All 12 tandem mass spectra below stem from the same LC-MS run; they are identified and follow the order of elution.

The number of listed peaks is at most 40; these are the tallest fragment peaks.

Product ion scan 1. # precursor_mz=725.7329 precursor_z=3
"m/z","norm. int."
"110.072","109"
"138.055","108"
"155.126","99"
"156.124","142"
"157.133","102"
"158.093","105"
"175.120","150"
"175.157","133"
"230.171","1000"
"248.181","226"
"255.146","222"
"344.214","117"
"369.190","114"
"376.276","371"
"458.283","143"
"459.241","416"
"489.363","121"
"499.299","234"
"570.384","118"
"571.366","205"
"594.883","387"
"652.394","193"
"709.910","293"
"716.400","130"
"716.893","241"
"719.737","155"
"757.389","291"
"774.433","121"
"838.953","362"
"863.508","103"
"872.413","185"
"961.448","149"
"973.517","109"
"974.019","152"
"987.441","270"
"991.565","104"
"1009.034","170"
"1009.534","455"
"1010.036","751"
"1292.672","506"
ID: (+229.16)-K(+229.16)K(+229.16)EDDDEEIGGPR [firm]
Theoretical neutral mass: 2174.1788 Da
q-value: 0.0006
Taxon: Oreochromis niloticus
Stretches of unproven order: K1-D4, I9-P12
Marked peaks: {"y1-NH3": 158.093, "y1": 175.120, "whole tag": 230.171, "y2-NH3": 255.146, "y4-NH3": 369.190, "y5": 499.299, "b4 2+": 594.883, "b5 2+": 652.394, "b6 2+": 709.910, "precursor-H2O 3+": 719.737, "y7": 757.389, "b7 2+": 774.433, "b8 2+": 838.953, "y8": 872.413, "y9": 987.441}

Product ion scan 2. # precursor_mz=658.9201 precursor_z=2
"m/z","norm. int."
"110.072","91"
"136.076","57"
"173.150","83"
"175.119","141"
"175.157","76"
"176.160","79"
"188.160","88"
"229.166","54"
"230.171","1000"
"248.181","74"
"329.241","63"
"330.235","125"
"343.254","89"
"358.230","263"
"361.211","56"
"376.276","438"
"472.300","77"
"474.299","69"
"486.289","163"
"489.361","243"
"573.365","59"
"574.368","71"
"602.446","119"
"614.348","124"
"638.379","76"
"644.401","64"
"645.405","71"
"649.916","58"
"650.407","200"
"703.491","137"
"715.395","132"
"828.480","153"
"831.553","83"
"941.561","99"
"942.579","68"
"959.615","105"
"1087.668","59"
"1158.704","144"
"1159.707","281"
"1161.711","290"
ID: (+229.16)-QQQTILK(+229.16) [firm]
Theoretical neutral mass: 1315.8229 Da
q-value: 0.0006
Taxon: Oreochromis niloticus
Stretches of unproven order: none
Marked peaks: {"whole tag": 230.171, "a1": 330.235, "b1": 358.230, "y1": 376.276, "b2": 486.289, "y2": 489.361, "y3": 602.446, "b3": 614.348, "precursor-H2O 2+": 649.916, "precursor-NH3 2+": 650.407, "y4": 703.491, "b4": 715.395, "b5": 828.480, "y5": 831.553, "b6": 941.561, "y6-NH3": 942.579, "y6": 959.615}

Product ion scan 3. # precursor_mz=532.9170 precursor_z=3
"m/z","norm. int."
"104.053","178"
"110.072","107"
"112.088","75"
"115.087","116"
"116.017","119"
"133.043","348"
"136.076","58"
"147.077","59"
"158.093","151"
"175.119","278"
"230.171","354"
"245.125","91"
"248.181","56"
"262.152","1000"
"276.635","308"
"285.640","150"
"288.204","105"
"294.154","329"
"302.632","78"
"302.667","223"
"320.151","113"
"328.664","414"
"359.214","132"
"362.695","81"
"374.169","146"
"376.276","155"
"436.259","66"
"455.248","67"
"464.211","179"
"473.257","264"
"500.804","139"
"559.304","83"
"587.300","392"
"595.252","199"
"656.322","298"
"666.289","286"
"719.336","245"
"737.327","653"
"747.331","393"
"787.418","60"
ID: (+229.16)-ENNC(+57.02)IAAMSDSR [firm]
Theoretical neutral mass: 1595.7235 Da
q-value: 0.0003
Taxon: Oreochromis niloticus
Stretches of unproven order: S9-D10
Marked peaks: {"imm. M": 104.053, "imm. R-NH3": 112.088, "imm. C(cam)": 133.043, "y1-NH3": 158.093, "y1": 175.119, "whole tag": 230.171, "y2-NH3": 245.125, "y2": 262.152, "b1": 359.214, "b2-H2O": 455.248, "y4": 464.211, "b2": 473.257, "a3": 559.304, "b3": 587.300, "y5": 595.252, "y6": 666.289, "a4": 719.336, "y7": 737.327, "b4": 747.331}

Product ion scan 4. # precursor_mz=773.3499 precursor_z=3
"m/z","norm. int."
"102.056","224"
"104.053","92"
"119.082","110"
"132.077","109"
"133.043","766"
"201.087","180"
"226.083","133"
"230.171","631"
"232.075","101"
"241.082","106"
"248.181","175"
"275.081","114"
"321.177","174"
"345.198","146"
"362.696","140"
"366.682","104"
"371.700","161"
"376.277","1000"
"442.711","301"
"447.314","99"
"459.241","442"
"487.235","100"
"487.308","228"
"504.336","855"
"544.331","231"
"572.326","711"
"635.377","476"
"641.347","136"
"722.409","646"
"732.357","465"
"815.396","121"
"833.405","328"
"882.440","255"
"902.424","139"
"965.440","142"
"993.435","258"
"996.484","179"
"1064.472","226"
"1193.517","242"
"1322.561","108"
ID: (+229.16)-DNIC(+57.02)TC(+57.02)AEENC(+57.02)SMQK(+229.16) [firm]
Theoretical neutral mass: 2317.0213 Da
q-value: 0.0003
Stretches of unproven order: none
Marked peaks: {"imm. E": 102.056, "imm. M": 104.053, "imm. C(cam)": 133.043, "int. AE": 201.087, "whole tag": 230.171, "int. C(+57.02)A": 232.075, "int. NC(+57.02)": 275.081, "b1": 345.198, "y1": 376.277, "b2": 459.241, "y2-NH3": 487.308, "y2": 504.336, "a3": 544.331, "b3": 572.326, "y3": 635.377, "y4": 722.409, "b4": 732.357, "b5-H2O": 815.396, "b5": 833.405, "y5": 882.440, "a6": 965.440, "b6": 993.435, "y6": 996.484, "b7": 1064.472, "b8": 1193.517, "b9": 1322.561}

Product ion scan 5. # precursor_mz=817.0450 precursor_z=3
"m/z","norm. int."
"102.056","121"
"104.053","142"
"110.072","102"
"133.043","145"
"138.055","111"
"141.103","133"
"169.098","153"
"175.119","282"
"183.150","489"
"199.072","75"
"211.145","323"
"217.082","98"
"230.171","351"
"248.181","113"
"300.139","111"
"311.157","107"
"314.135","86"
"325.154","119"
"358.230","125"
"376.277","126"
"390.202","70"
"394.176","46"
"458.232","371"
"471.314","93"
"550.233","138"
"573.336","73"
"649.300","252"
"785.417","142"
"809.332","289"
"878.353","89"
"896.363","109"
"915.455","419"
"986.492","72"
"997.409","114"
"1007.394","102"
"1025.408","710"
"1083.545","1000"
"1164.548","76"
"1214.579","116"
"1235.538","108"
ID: (+229.16)-C(+57.02)C(+57.02)VC(+57.02)SEPIMPAPGQEETVR [firm]
Theoretical neutral mass: 2448.1109 Da
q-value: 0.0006
Taxon: Oreochromis niloticus
Stretches of unproven order: P7-I8, P12-V18
Marked peaks: {"imm. E": 102.056, "imm. M": 104.053, "imm. C(cam)": 133.043, "int. PA-CO": 141.103, "int. PA": 169.098, "y1": 175.119, "int. PI-CO": 183.150, "int. SE-H2O": 199.072, "int. PI": 211.145, "int. SE": 217.082, "whole tag": 230.171, "int. MPA": 300.139, "int. SEP": 314.135, "b1": 390.202, "y8 2+": 458.232, "b2": 550.233, "b3": 649.300, "b4": 809.332, "b5-H2O": 878.353, "b5": 896.363, "y8": 915.455, "y9": 986.492, "a6": 997.409, "b6-H2O": 1007.394, "b6": 1025.408, "y10": 1083.545, "y11": 1214.579, "b8": 1235.538}

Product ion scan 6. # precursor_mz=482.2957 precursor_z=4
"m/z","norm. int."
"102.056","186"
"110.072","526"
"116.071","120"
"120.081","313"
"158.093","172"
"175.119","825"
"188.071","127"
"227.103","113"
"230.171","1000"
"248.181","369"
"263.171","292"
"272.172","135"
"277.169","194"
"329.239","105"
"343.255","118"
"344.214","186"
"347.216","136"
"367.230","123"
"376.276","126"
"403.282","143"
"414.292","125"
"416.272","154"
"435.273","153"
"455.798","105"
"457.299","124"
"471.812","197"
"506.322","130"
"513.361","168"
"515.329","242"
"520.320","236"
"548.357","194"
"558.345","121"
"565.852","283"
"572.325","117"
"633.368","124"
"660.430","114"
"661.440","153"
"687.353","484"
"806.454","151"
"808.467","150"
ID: (+229.16)-VSHK(+229.16)EPEILIFR [firm]
Theoretical neutral mass: 1925.1504 Da
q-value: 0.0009
Taxon: Oreochromis niloticus
Stretches of unproven order: P6-E7, I10-F11
Marked peaks: {"imm. E": 102.056, "imm. H": 110.072, "imm. F": 120.081, "y1-NH3": 158.093, "y1": 175.119, "whole tag": 230.171, "b3 2+": 277.169, "b1": 329.239, "y9 4+": 344.214, "b5 3+": 347.216, "b2": 416.272, "y3": 435.273, "b4 2+": 455.798, "b5 2+": 520.320, "y4": 548.357, "b7 2+": 633.368, "y5": 661.440}

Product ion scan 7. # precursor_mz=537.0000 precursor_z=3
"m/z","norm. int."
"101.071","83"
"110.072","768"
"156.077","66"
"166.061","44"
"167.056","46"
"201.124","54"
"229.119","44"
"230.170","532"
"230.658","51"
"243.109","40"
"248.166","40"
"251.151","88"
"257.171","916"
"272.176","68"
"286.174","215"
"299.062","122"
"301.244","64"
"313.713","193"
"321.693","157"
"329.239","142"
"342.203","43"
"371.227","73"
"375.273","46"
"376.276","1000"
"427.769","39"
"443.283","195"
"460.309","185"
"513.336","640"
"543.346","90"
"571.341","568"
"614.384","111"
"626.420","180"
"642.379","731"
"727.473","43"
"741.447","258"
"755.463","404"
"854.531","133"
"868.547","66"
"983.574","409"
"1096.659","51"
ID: (+229.16)-VNQALLDLHK(+229.16) [firm]
Theoretical neutral mass: 1607.9765 Da
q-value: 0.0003
Stretches of unproven order: none
Marked peaks: {"imm. Q": 101.071, "imm. H": 110.072, "int. LD-CO": 201.124, "int. LD": 229.119, "whole tag": 230.170, "int. NQ": 243.109, "int. LH": 251.151, "y2 2+": 257.171, "a1": 301.244, "y3 2+": 313.713, "b1": 329.239, "int. LLD": 342.203, "y4 2+": 371.227, "y1": 376.276, "y5 2+": 427.769, "b2": 443.283, "y2": 513.336, "a3": 543.346, "b3": 571.341, "a4": 614.384, "y3": 626.420, "b4": 642.379, "a5": 727.473, "y4": 741.447, "b5": 755.463, "y5": 854.531, "b6": 868.547, "b7": 983.574, "b8": 1096.659}

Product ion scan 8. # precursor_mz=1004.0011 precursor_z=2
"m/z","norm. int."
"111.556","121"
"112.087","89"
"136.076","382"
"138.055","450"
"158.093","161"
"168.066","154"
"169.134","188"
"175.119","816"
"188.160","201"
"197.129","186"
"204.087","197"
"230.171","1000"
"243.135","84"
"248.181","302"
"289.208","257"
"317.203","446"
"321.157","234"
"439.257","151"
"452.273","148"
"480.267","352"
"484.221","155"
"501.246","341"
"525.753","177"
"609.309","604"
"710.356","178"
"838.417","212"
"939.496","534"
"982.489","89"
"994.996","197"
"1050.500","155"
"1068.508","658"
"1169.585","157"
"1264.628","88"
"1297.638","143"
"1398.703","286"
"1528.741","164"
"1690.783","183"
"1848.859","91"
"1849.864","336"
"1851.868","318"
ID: (+229.16)-SYETQTEPVLEYYR [firm]
Theoretical neutral mass: 2005.9836 Da
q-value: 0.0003
Taxon: Oreochromis niloticus
Stretches of unproven order: T6-E7, P8-V9, L10-E11
Marked peaks: {"imm. R-NH3": 112.087, "imm. Y": 136.076, "y1-NH3": 158.093, "int. PV-CO": 169.134, "y1": 175.119, "int. PV": 197.129, "whole tag": 230.171, "int. LE": 243.135, "a1": 289.208, "b1": 317.203, "y2-NH3": 321.157, "int. EPVL": 439.257, "a2": 452.273, "b2": 480.267, "y3-NH3": 484.221, "y3": 501.246, "b3": 609.309, "b4": 710.356, "b5": 838.417, "y7": 939.496, "precursor-H2O 2+": 994.996, "b7-H2O": 1050.500, "b7": 1068.508, "y9": 1169.585, "b9": 1264.628, "y10": 1297.638, "y11": 1398.703, "y13": 1690.783}

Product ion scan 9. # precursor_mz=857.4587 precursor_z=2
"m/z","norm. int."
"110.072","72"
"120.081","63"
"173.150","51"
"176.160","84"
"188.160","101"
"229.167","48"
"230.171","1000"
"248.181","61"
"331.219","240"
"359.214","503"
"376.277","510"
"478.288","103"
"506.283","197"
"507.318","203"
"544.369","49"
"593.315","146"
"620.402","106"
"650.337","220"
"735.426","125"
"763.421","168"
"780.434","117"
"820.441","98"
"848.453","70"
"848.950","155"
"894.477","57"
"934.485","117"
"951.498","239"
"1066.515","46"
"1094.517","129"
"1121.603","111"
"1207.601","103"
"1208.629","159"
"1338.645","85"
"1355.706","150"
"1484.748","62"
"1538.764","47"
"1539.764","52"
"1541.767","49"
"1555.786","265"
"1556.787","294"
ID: (+229.16)-EFSGLGNC(+57.02)LMK(+229.16) [firm]
Theoretical neutral mass: 1712.8995 Da
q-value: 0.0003
Taxon: Oreochromis niloticus
Stretches of unproven order: none
Marked peaks: {"imm. F": 120.081, "whole tag": 230.171, "a1": 331.219, "b1": 359.214, "y1": 376.277, "a2": 478.288, "b2": 506.283, "y2": 507.318, "b3": 593.315, "y3": 620.402, "b4": 650.337, "a5": 735.426, "b5": 763.421, "y4": 780.434, "b6": 820.441, "precursor-H2O 2+": 848.453, "precursor-NH3 2+": 848.950, "y5": 894.477, "b7": 934.485, "y6": 951.498, "a8": 1066.515, "b8": 1094.517, "y8": 1121.603, "b9": 1207.601, "y9": 1208.629, "b10": 1338.645, "y10": 1355.706}

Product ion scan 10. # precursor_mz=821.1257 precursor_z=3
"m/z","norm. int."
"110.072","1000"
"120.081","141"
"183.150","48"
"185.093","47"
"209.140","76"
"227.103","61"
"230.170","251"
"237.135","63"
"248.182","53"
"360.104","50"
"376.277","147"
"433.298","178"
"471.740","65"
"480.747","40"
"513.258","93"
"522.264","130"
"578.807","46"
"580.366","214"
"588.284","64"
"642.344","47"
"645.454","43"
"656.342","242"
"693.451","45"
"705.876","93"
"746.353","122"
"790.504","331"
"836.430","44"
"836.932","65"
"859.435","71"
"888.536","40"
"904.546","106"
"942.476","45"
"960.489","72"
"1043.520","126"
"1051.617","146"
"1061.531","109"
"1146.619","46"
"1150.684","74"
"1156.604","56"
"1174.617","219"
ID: (+229.16)-DQDTGLTTLHVFNPIFGK(+229.16) [firm]
Theoretical neutral mass: 2460.3419 Da
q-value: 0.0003
Taxon: Oreochromis niloticus
Stretches of unproven order: D1-D3, T4-G5
Marked peaks: {"imm. H": 110.072, "imm. F": 120.081, "int. HV-CO": 209.140, "whole tag": 230.170, "int. HV": 237.135, "y1": 376.277, "y2": 433.298, "y3": 580.366, "b3": 588.284, "b10 2+": 656.342, "y4": 693.451, "b11 2+": 705.876, "b5": 746.353, "y5": 790.504, "b13 2+": 836.430, "b13 2+ M+1": 836.932, "b6": 859.435, "y6": 904.546, "b7-H2O": 942.476, "b7": 960.489, "b8-H2O": 1043.520, "y7": 1051.617, "b8": 1061.531, "a9": 1146.619, "y8": 1150.684, "b9-H2O": 1156.604, "b9": 1174.617}

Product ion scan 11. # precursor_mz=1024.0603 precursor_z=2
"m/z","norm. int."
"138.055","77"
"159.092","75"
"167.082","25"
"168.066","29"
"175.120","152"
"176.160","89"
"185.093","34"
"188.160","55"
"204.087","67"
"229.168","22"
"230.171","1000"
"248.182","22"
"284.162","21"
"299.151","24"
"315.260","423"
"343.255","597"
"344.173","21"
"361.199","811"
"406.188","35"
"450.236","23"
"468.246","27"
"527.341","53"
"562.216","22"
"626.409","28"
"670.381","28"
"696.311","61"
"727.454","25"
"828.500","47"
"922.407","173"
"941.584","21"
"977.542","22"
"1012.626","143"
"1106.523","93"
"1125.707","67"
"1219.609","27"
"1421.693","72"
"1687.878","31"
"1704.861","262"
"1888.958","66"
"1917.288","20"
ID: (+229.16)-LPSVTTIAIPEGYDWR [firm]
Theoretical neutral mass: 2046.0989 Da
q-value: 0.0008
Taxon: Oreochromis niloticus
Stretches of unproven order: P2-S3, P10-E11, G12-D14
Marked peaks: {"imm. W": 159.092, "int. PS-H2O": 167.082, "y1": 175.120, "int. PS": 185.093, "whole tag": 230.171, "int. PSV": 284.162, "a1": 315.260, "b1": 343.255, "y2-NH3": 344.173, "y2": 361.199, "b3": 527.341, "int. PEGYD": 562.216, "b4": 626.409, "y5": 696.311, "b5": 727.454, "b6": 828.500, "y7": 922.407, "b7": 941.584, "b8": 1012.626, "y9": 1106.523, "b9": 1125.707, "y10": 1219.609, "y12": 1421.693, "y15": 1704.861}

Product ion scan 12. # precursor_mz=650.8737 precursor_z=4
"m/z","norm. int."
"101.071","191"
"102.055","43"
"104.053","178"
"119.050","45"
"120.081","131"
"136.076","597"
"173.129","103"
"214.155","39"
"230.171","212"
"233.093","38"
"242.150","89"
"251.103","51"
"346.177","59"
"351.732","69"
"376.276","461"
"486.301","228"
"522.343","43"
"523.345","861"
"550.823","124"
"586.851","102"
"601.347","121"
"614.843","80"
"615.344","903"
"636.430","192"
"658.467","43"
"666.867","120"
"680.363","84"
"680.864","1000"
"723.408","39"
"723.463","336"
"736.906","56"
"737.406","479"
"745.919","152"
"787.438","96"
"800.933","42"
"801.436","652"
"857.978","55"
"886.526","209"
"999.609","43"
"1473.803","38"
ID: (+229.16)-AK(+229.16)PTDEEMLQIYSLFK(+229.16) [firm]
Theoretical neutral mass: 2599.4540 Da
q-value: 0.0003
Taxon: Oreochromis niloticus
Stretches of unproven order: A1-K2, P3-D5
Marked peaks: {"imm. Q": 101.071, "imm. E": 102.055, "imm. M": 104.053, "imm. F": 120.081, "imm. Y": 136.076, "int. LQ-CO": 214.155, "whole tag": 230.171, "int. YS-H2O": 233.093, "int. LQ": 242.150, "int. YS": 251.103, "y1": 376.276, "b5 2+": 486.301, "y2": 523.345, "b6 2+": 550.823, "b7 2+": 615.344, "y3": 636.430, "b2": 658.467, "b8 2+": 680.864, "y4": 723.463, "b9 2+": 737.406, "b10 2+": 801.436, "b11 2+": 857.978, "y5": 886.526, "y6": 999.609, "b9": 1473.803}

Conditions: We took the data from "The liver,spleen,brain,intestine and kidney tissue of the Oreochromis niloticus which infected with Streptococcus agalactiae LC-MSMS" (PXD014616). The sample originates from Oreochromis niloticus niloticus. Nile tilapia were infected with a virulent Streptococcus agalactiae strain (HN016) or its attenuated passage-derived strain (YM001), alongside uninfected controls, to study how the pathogen causes acute meningitis. Host tissues were analysed by TMT-labelled quantitative proteomics with high-pH peptide fractionation. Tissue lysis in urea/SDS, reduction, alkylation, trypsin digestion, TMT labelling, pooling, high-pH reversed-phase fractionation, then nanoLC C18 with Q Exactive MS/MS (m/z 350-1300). Conditions of this sample: fraction: 5. The proteins underwent trypsin digestion. These are HCD spectra acquired on Q Exactive.